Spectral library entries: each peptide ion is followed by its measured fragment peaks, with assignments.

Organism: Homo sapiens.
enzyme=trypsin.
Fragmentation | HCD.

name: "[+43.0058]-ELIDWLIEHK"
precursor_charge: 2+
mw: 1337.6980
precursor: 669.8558
mz_values: [101.071, 102.056, 110.072, 120.081, 129.103, 130.087, 136.076, 145.061, 147.113, 159.092, 173.056, 173.129, 175.119, 199.181, 201.124, 215.140, 219.150, 229.119, 243.134, 258.145, 260.197, 262.151, 266.162, 267.108, 284.172, 286.140, 299.057, 299.124, 337.073, 342.202, 361.026, 375.235, 394.311, 395.204, 399.224, 412.322, 413.215, 414.151, 430.331, 448.343, 470.748, 526.298, 561.315, 561.372, 579.383, 583.829, 597.391, 614.318, 615.404, 639.383, 641.362, 644.865, 648.348, 651.310, 654.292, 667.293, 743.380, 772.459, 776.405, 825.459, 923.469, 940.491, 1053.574, 1166.655]
intensity_values: [8, 22, 19, 68, 22, 6, 19, 24, 16, 14, 100, 7, 17, 14, 12, 8, 6, 6, 6, 6, 17, 19, 15, 7, 34, 65, 15, 31, 32, 13, 8, 18, 8, 17, 8, 14, 18, 20, 18, 27, 7, 25, 6, 15, 15, 6, 8, 8, 7, 23, 6, 8, 41, 62, 12, 33, 23, 5, 25, 34, 6, 69, 26, 5]
label: [null, "immonium E", "immonium H", null, "y1-H2O+", "y1-NH3+", null, "a1+", "y1+", "immonium W", "b1+", null, null, null, "ID-CO internal", "IE-CO internal", null, "ID internal", "IE internal", "a2+", null, null, "y2-H2O+", "EH internal", "y2+", "b2+", null, null, null, "LID internal", null, null, null, "y3-H2O+", "b3+", null, "y3+", null, null, null, "y7++", "y4+", null, null, null, "y9++", null, null, null, "y5+", null, null, null, null, null, null, null, null, null, "y6+", "y7-NH3+", "y7+", "y8+", "y9+"]
ID confidence: confident, 99%

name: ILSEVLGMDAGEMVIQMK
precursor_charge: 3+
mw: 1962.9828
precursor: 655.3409
mz_values: [120.082, 123.989, 127.040, 129.103, 130.087, 133.087, 134.994, 136.076, 143.119, 145.062, 146.028, 147.113, 159.077, 161.075, 166.966, 169.050, 171.114, 177.034, 178.054, 185.166, 187.073, 189.070, 190.000, 199.182, 201.125, 203.123, 205.978, 207.993, 210.028, 213.161, 217.083, 227.177, 231.117, 239.965, 242.151, 247.077, 278.155, 304.098, 307.084, 316.152, 318.114, 330.168, 339.057, 341.220, 388.203, 389.187, 406.214, 411.225, 417.183, 429.236, 443.250, 472.259, 519.299, 524.311, 542.322, 618.370, 712.435, 749.409, 878.454, 935.473, 958.502, 1006.510, 1121.542, 1309.612]
intensity_values: [29, 15, 23, 30, 16, 16, 41, 15, 11, 20, 36, 27, 19, 13, 23, 51, 11, 13, 16, 13, 35, 15, 11, 75, 10, 18, 15, 10, 25, 15, 31, 47, 12, 18, 22, 11, 48, 26, 11, 45, 14, 10, 26, 16, 30, 38, 46, 14, 27, 33, 12, 10, 100, 18, 37, 64, 11, 76, 17, 61, 14, 19, 19, 11]
label: [null, null, null, "y1-H2O+", "y1-NH3+", null, null, null, "LG-CO internal", null, null, "y1+", "DA-CO internal", "GM-CO internal", null, null, "LG internal", null, null, "VL-CO internal", "DA internal", "GM internal", null, "a2+", "LS internal", "MV-CO internal", null, null, null, "VL internal", "SE internal", "b2+", "MV internal", null, "IQ internal", "MD internal", "y2+", "GMD internal", null, "SEV internal", "MDA internal", "LSE internal", null, "VIQ internal", "y3-H2O+", "y3-NH3+", "y3+", null, "LGMD internal", "LSEV internal", "b4+", "MVIQ internal", "y4+", "b5-H2O+", "b5+", "y5+", "b7+", "y6+", "y7+", "y8+", "b9+", "y9+", "y10+", "y12+"]
ID confidence: confident, 99%

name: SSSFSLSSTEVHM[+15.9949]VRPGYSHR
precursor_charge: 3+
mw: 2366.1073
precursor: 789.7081
mz_values: [120.081, 129.066, 147.076, 157.061, 175.072, 175.119, 201.123, 207.113, 226.081, 235.107, 244.092, 262.103, 304.128, 363.167, 373.150, 381.178, 391.159, 408.187, 426.197, 460.181, 478.189, 530.267, 628.306, 645.846, 646.342, 653.653, 677.842, 678.342, 702.673, 716.348, 726.368, 732.683, 742.363, 760.890, 791.427, 792.883, 804.409, 818.399, 828.401, 836.402, 847.921, 870.913, 871.912, 879.921, 904.467, 927.959, 928.448, 936.450, 936.971, 947.979, 949.467, 971.486, 971.975, 979.480, 979.981, 1013.008, 1021.509, 1053.506, 1054.013, 1065.027, 1097.032, 1097.527, 1256.872, 1835.256]
intensity_values: [21, 4, 4, 5, 11, 17, 4, 18, 12, 13, 36, 4, 11, 4, 3, 4, 11, 4, 4, 5, 5, 5, 9, 4, 5, 4, 5, 11, 4, 4, 3, 4, 6, 12, 4, 12, 21, 4, 4, 36, 43, 9, 10, 100, 20, 6, 4, 33, 35, 36, 4, 9, 5, 4, 54, 3, 5, 5, 13, 5, 6, 12, 4, 3]
label: ["immonium F", null, "a2+", "b2-H2O+", "b2+", "y1+", "SL internal", "SF-CO internal", null, "SF internal", "b3-H2O+", "b3+", null, null, null, null, "b4-H2O+", null, null, null, "b5-H2O+", null, "y10++", "y11-CH4SO++", "y11-CH4SO++ M+1", null, "y11++", null, "y18+++", "y6+", null, null, "y12++", "y13-CH4SO++", null, "y13++", "y14-CH4SO++", null, null, "y14++", "y15-CH4SO++", "y15-H2O++", null, "y15++", "y16-CH4SO++", "y16-NH3++", null, "y16++", null, "y17-CH4SO++", null, null, null, null, "y17++", null, "y18-CH4SO++", "y18++", null, "y19-CH4SO++", "y19++", "y19++ M+1", null, null]
ID confidence: confident, 99%

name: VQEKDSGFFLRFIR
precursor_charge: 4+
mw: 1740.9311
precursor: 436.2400
mz_values: [117.102, 120.081, 129.102, 158.091, 175.118, 194.080, 210.949, 211.107, 212.102, 212.945, 222.123, 228.134, 230.112, 240.097, 240.133, 241.081, 322.917, 324.913, 352.730, 355.157, 423.636, 426.264, 456.920, 457.251, 462.597, 462.924, 484.205, 493.930, 499.605, 499.797, 505.943, 528.310, 536.289, 536.616, 536.950, 542.291, 542.620, 548.287, 548.629, 551.783, 554.053, 571.826, 574.345, 620.333, 629.239, 629.340, 676.987, 684.869, 687.424, 693.386, 757.904, 834.499, 1280.011, 1616.217]
intensity_values: [7, 9, 16, 1, 8, 1, 6, 2, 2, 4, 2, 2, 1, 2, 5, 1, 1, 1, 1, 2, 1, 7, 3, 5, 1, 4, 5, 2, 20, 6, 2, 15, 7, 6, 11, 37, 100, 1, 2, 2, 1, 41, 2, 2, 2, 44, 2, 2, 2, 9, 2, 2, 2, 2]
label: [null, "immonium F", null, "y1-NH3+", "y1+", null, null, "b2-NH3+", null, null, null, "b2+", null, null, null, null, null, null, "y5++", null, null, "y6++", null, null, "y11+++", null, null, null, null, "y7++", null, "y8++", null, null, null, null, null, "y13+++", null, null, null, "y9++", "y4-NH3+", "y10-H2O++", null, "y10++", null, "y11-NH3++", "y5-NH3+", "y11++", "y12++", "y6-NH3+", null, null]
ID confidence: confident, 99%